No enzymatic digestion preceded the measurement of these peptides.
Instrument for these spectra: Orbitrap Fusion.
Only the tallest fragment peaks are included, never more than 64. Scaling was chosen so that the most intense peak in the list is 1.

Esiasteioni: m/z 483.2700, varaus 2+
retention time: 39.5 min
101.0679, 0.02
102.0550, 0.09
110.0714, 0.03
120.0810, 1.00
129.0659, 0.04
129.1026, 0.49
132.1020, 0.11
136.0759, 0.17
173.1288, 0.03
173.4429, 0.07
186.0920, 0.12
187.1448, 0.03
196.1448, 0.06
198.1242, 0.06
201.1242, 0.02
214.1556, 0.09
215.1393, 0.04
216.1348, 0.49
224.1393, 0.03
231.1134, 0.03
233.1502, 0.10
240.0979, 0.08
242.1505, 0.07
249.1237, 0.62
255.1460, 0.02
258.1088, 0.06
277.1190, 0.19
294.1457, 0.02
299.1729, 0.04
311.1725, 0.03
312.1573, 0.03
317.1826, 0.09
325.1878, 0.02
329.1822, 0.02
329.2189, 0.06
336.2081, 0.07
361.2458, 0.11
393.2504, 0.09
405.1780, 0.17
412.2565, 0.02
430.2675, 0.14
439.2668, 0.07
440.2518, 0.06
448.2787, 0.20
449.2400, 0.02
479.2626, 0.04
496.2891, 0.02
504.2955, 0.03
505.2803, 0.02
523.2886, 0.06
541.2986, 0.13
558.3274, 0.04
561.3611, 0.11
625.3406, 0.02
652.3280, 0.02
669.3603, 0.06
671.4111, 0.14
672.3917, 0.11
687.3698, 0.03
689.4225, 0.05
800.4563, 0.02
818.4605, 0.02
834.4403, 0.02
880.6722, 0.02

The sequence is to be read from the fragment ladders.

With m/z 483.2700 and charge 2+, the precursor has a neutral mass of 964.525 Da.

y series, read from the C-terminus, starting from water plus a proton (19.018):
y1 132.1020: +113.0842 = L/I
y2 233.1502: +101.0482 = T
y3 361.2458: +128.0956 = K
y4 448.2787: +87.0329 = S
y5 561.3611: +113.0824 = L/I
y6 689.4225: +128.0614 = Q
y7 818.4605: +129.0380 = E
Whole peptide (MH+) minus the last y ion: 147.07 = F

b series (read from the N-terminus; start 1.007, a proton):
b2 277.1190: +276.1117 = a mass that would fit E + F
b3 405.1780: +128.0590 = Q
b(n) 834.4403: +429.2623 = a gap, not read here
The last b ion falls 113.08 short of MH+ minus water, which corresponds to L/I

The peptide FEQISKTI is the match, with a theoretical mass of 964.523 Da. Note that the steps do not separate L from I.

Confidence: 0.99
Peak assignments: 102.06 imm. E, 120.08 imm. F, 132.10 y1, 173.13 internal IS-CO, 198.12 internal SK-H2O, 201.12 internal IS, 214.16 internal QI-CO, 215.14 y2-H2O, 216.13 internal SK, 233.15 y2, 240.10 internal EQ-H2O, 242.15 internal QI, 249.12 a2, 258.11 internal EQ, 277.12 b2, 299.17 internal SKT-H2O, 311.17 internal QIS-H2O, 317.18 internal SKT, 329.18 internal QIS, 329.22 internal ISK, 336.21 y6-H2O²⁺, 361.25 y3, 405.18 b3, 430.27 y4-H2O, 448.28 y4, 561.36 y5, 671.41 y6-H2O, 672.39 y6-NH3, 689.42 y6, 800.46 y7-H2O, 818.46 y7, 834.44 b7